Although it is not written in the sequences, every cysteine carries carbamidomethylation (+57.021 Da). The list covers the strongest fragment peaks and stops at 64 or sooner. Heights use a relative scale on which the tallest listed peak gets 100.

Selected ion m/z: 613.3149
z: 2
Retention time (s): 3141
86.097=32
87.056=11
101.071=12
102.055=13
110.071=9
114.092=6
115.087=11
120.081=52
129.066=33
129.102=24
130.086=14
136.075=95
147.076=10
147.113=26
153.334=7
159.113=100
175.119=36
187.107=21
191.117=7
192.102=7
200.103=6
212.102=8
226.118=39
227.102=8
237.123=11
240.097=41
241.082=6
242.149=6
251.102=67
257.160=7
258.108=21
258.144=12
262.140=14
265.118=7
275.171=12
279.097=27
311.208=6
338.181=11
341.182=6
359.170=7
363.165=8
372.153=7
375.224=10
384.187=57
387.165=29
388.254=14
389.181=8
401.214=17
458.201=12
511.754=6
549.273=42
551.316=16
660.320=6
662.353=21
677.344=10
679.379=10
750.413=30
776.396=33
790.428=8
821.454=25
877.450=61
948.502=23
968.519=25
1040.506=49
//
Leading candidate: EQFAAQYLQK
Certainty: very strong, 99%
PTMs: none
Cleavages seen: 8 of 9
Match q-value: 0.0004
Organism: Segatella baroniae
Precursor neutral mass: 1224.615 Da
Labelled peaks:
immonium Y 136.08
immonium F 120.08
b2-H2O 240.10
immonium L/I 86.10
y6 750.41
b3-H2O 387.17
y1 147.11
y8 968.52
y7 821.45
y1-H2O 129.10
b2 258.11
y5-NH3 662.35
y4 551.32
y3 388.25
y1-NH3 130.09
a1 102.06
y2 275.17
b4-H2O 458.20
y2-NH3 258.14
immonium Q 101.07
y5 679.38
int AQY 363.17
y2-H2O 257.16
b2-NH3 241.08

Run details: Biological source: Segatella baroniae B14. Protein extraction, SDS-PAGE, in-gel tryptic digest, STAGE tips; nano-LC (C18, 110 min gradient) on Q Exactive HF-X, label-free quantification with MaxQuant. Digestion enzyme: trypsin. Fragmentation = HCD.